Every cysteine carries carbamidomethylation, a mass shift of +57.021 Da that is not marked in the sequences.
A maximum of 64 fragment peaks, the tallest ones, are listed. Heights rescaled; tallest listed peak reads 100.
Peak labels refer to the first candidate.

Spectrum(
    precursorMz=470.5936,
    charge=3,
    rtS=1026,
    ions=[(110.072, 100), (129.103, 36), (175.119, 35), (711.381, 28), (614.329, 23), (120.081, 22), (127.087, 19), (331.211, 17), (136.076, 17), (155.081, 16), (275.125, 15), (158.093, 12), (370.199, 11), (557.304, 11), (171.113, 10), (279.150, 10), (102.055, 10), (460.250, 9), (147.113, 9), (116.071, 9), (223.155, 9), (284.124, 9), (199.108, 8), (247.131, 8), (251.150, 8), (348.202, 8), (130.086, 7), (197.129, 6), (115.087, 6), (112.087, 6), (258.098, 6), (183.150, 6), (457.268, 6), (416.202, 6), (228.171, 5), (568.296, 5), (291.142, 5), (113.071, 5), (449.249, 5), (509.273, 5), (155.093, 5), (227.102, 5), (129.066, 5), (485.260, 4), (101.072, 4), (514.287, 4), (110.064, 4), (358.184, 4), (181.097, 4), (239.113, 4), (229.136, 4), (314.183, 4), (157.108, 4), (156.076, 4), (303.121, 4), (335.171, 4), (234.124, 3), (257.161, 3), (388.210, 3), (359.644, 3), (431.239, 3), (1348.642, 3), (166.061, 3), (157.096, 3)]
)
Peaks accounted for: imm E at 102.055, imm H at 110.072, imm R-17 at 112.087, internal-PG-28 at 127.087, internal-GV-28 at 129.103, internal-PG at 155.081, internal-GV at 157.096, y_1-18 at 157.108, y_1-17 at 158.093, a_2 at 171.113, y_1 at 175.119, b_2-18 at 181.097, b_2 at 199.108, internal-IH-28 at 223.155, internal-PE at 227.102, internal-HH-28 at 247.131, internal-IH at 251.150, y_2-17 at 257.161, internal-HH at 275.125, internal-GPE at 284.124, y_3-17 at 314.183, y_3 at 331.211, internal-PIH at 348.202, internal-IHH at 388.210, b_4-18 at 431.239, b_4 at 449.249, y_4 at 460.250, internal-PIHH at 485.260, y_5 at 557.304, b_5-18 at 568.296, y_6 at 614.329, y_7 at 711.381
Peptide call: TPIHHIPGPEGVR
Certainty: very strong, 99%
Other possibilities: nothing close
Elemental formula: C63H100N20O17 | Precursor mass error: +1.0 ppm | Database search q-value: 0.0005

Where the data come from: Proteolysis was carried out with trypsin. Fragmentation mode: HCD.